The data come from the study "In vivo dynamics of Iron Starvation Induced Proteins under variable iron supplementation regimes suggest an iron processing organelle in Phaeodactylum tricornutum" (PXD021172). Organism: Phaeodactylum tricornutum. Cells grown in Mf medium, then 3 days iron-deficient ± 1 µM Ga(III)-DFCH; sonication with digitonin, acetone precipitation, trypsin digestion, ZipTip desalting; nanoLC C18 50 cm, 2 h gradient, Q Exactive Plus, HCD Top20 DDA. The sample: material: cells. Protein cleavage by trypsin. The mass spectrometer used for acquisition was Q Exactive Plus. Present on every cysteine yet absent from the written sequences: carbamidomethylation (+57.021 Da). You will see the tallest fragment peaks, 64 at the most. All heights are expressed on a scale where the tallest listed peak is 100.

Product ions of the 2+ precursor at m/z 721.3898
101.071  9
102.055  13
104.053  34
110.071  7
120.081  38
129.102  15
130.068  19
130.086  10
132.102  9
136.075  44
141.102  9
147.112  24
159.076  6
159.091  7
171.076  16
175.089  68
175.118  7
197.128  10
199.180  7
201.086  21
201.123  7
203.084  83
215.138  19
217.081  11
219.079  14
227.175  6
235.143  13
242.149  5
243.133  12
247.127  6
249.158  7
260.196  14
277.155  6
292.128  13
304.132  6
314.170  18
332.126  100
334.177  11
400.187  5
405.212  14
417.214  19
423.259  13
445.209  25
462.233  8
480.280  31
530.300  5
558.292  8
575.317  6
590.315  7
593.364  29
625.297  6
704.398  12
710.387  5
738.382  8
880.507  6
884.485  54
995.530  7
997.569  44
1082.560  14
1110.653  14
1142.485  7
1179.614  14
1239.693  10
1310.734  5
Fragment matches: 332.126 -> b3 | 203.084 -> b2 | 175.089 -> a2 | 884.485 -> y7 | 997.569 -> y8 | 136.075 -> Y immonium | 104.053 -> M immonium | 480.280 -> y4 | 593.364 -> y5 | 445.209 -> b4 | 147.112 -> y1 | 201.086 -> internal-AE | 215.138 -> internal-EI-CO | 417.214 -> a4 | 314.170 -> internal-AEI | 129.102 -> y1-H2O | 405.212 -> internal-LYQ | 260.196 -> y2 | 1110.653 -> y9 | 102.055 -> E immonium | 292.128 -> internal-YQ | 423.259 -> y3 | 243.133 -> internal-EI | 704.398 -> y6-NH3 | 334.177 -> internal-LGY | 1239.693 -> y10 | 130.086 -> y1-NH3 | 101.071 -> Q immonium | 462.233 -> internal-YQLG | 558.292 -> b5 | 249.158 -> internal-LY-CO | 199.180 -> internal-IL-CO | 227.175 -> internal-IL | 304.132 -> a3 | 277.155 -> internal-LY | 242.149 -> internal-QL | 1310.734 -> y11 | 530.300 -> a5
Leading candidate: MAEILYQLGYIK
Reliability: confident, 99%
Not ruled out: n/a
Share of listed intensity explained: 76%; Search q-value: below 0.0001; Protein: Rubisco expression protein (cbbX, A0A6B9XT36)